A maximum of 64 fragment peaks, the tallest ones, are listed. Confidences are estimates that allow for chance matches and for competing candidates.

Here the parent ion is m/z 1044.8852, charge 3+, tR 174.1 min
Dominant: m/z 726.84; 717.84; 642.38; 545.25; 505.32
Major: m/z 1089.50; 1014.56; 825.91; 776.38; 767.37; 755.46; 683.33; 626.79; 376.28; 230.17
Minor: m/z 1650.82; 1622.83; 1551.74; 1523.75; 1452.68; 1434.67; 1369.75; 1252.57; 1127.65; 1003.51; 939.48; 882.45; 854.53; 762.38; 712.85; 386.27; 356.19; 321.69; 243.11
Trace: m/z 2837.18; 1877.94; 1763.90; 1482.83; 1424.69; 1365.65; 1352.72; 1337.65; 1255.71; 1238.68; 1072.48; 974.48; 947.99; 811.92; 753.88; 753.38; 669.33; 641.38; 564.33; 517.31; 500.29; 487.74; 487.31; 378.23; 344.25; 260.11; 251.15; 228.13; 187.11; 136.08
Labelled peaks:
642.38: y3
545.25: b7 2+
717.84: b10-H2O 2+
726.84: b10 2+
505.32: y2
376.28: y1
755.46: y4
767.37: b11-H2O 2+
1089.50: b7
776.38: b11 2+
1014.56: y6
825.91: b12 2+
683.33: b9 2+
626.79: b8 2+
230.17: whole tag
854.53: y5
321.69: y3 2+
1127.65: y7
1523.75: a11
1369.75: y9
1452.68: b10
939.48: b14 2+
1551.74: b11
1003.51: b15 2+
1434.67: b10-H2O
1650.82: b12
356.19: int. LNQ
1252.57: b8
386.27: b1
1622.83: a12
243.11: int. NQ
882.45: b13 2+
1072.48: b7-NH3
1482.83: y10
1238.68: y8-NH3
1365.65: b9
487.31: y2-H2O
1337.65: a9
136.08: imm. Y
974.48: b6
1877.94: b14
187.11: int. SV
1763.90: b13
500.29: b2-NH3
517.31: b2
378.23: y4 2+
1424.69: a10
260.11: int. C[Carbamidomethyl]V
487.74: b6 2+
1352.72: y9-NH3
1255.71: y8
251.15: int. LH
228.13: int. LN
564.33: y7 2+
Peptide: [TMT6plex]-RMPC[Carbamidomethyl]AEDYLSVVLNQLC[Carbamidomethyl]VLHEK[TMT6plex] 0.99
Molecular formula: C131[13C]8H228N34[15N]2O39S3 | Calculated monoisotopic mass: 3131.6336 Da | Precursor mass error: +0.1 ppm | Intensity explained: 94% | Protein: Albumin (ALB, P02768) | Species: Homo sapiens | Order not fixed by the main ion series: P3-E6

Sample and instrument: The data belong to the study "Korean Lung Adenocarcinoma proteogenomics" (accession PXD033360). The specimen is from Homo sapiens. The sample: material: lung tissue; clinical group: never-smoker lung adenocarcinoma without EGFR or ALK alteration; extract: tryptic peptides, high-pH reversed-phase fraction, global proteome; fraction: 21. Digestion: trypsin. The measurements used Q Exactive as the mass spectrometer and HCD for fragmentation.